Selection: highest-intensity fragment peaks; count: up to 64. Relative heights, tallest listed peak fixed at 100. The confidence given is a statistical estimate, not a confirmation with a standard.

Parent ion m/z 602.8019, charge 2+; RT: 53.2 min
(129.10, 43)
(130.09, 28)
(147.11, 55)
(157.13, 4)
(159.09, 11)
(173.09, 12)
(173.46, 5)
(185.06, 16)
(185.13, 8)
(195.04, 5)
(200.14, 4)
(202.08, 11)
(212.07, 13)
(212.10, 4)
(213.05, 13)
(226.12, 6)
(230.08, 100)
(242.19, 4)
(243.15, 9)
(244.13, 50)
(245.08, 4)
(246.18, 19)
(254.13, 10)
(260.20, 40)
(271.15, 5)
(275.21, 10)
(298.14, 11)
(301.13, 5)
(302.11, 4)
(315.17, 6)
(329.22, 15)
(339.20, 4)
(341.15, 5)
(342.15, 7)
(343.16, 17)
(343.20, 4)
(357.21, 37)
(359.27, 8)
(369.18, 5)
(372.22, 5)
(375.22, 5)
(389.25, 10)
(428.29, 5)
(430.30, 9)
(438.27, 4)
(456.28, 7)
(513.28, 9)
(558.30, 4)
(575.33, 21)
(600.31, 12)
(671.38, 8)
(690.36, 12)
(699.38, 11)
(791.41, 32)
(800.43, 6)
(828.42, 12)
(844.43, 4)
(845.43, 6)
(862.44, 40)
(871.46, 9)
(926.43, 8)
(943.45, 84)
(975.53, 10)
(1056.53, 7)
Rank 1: DNLATDWNKK
Probability: 99%
Modifications: none; Backbone bonds with an ion: 8 of 9; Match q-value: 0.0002; Protein's organism: Fusobacterium nucleatum; Neutral mass: 1203.589 Da; Residues whose order the peaks leave open: D1-N2
Identified fragments:
230.08	b2
147.11	y1
129.10	y1-H2O
862.44	y7
791.41	y6
130.09	y1-NH3
575.33	y4
343.16	b3
212.07	b2-H2O
213.05	b2-NH3
690.36	y5
173.09	int. AT
159.09	immonium W
202.08	a2
275.21	y2
389.25	y3
975.53	y8
243.15	int. NK
185.13	int. LA
315.17	a3
301.13	int. WN
372.22	y3-NH3
844.43	y7-H2O
558.30	y4-NH3
157.13	int. LA-CO
302.11	int. DW
Probably co-isolated: NRLESVEDLK, charge 2, m/z 601.82; its peaks: y2 260.20, b2 271.15, y3 375.22, b4 513.28, b5 600.31, b6 699.38, b7 828.42, b8 943.45, b9 1056.53

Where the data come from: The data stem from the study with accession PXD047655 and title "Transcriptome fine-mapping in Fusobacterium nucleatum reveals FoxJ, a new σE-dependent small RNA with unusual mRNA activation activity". The sample under study is from Fusobacterium nucleatum subsp. nucleatum ATCC 23726. Sample details: strain: ATCC 23726; material: cells; genome: NZ_CP028109.1. The protein sample was treated with trypsin for digestion. The mass spectrometer used was Orbitrap Fusion, with HCD as the fragmentation method.